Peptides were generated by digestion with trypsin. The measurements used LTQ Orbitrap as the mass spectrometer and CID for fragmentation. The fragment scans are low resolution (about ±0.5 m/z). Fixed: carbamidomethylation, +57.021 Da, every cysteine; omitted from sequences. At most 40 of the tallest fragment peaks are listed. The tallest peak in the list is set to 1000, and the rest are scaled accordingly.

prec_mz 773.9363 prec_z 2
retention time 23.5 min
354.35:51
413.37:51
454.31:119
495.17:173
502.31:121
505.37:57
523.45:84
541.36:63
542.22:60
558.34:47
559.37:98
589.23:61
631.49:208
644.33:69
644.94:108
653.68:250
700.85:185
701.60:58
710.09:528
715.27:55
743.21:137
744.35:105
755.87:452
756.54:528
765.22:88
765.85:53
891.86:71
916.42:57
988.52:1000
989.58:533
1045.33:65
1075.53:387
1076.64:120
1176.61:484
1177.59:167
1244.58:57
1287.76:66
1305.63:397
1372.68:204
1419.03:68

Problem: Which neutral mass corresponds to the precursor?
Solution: In daltons, 1545.858, from (m/z − 1.00728) × 2.

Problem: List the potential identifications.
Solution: KLETSPFIEQAKR
Estimated confidence: very strong

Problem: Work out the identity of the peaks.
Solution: b3-NH3 (354.35) | b4-H2O (454.31) | y8++ (495.17) | y4 (502.31) | b9++ (523.45) | b5-H2O (541.36) | b5 (559.37) | y5 (631.49) | y11-H2O++ (644.33) | y11++ (653.68) | y12-H2O++ (700.85) | y12++ (710.09) | precursor-H2O++ (765.22) | b8 (916.42) | y8 (988.52) | y8 M+1 (989.58) | y9 (1075.53) | y9 M+1 (1076.64) | y10 (1176.61) | y10 M+1 (1177.59) | b11 (1244.58) | y11-H2O (1287.76) | y11 (1305.63) | b12 (1372.68)

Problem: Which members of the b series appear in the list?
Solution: b5, b8, b9, b11 and b12.

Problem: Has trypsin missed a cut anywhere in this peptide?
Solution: The count is 2, after K1 and K12.

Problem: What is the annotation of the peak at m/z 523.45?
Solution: The signal at m/z 523.45 corresponds to b9++, namely the first 9 residues (KLETSPFIE), charge 2+.

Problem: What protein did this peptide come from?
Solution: Heat shock protein 83 (Tb10.26.1080, Q389P1), residues 476 to 488.